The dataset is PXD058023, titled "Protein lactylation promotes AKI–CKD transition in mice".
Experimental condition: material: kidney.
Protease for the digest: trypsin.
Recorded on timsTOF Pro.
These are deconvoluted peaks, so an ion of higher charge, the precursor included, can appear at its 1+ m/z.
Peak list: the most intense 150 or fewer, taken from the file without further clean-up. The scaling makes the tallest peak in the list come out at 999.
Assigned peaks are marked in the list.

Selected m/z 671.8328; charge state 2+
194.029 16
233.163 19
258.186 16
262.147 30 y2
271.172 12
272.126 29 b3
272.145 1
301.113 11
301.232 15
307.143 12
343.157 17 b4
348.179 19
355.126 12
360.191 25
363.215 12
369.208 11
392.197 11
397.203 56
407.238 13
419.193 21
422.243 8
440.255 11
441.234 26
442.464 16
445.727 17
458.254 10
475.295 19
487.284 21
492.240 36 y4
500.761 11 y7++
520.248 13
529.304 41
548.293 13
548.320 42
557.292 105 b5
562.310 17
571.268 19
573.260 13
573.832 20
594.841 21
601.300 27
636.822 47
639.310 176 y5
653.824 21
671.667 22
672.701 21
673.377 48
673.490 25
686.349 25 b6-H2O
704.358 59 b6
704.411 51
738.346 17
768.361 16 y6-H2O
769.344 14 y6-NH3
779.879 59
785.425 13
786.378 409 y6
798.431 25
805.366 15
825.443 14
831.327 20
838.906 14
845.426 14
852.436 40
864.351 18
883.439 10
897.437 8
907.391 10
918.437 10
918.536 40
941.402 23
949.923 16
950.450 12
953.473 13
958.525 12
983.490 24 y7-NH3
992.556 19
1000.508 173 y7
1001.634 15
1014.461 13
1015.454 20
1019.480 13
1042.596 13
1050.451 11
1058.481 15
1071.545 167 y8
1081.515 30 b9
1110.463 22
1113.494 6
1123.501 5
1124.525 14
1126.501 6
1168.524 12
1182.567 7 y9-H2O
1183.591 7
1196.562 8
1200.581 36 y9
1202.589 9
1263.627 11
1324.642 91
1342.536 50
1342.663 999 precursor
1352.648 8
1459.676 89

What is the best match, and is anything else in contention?
AAEAK(hib)FFTESR
Posterior probability: 0.90
Also possible: none in contention

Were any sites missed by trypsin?
It has none.

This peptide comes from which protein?
Staphylococcal nuclease domain-containing protein 1 (Snd1, Q78PY7), residues 245 to 255.

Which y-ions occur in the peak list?
y2, y4, y5, y6, y7, y8 and y9.

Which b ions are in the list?
b3, b4, b5, b6 and b9.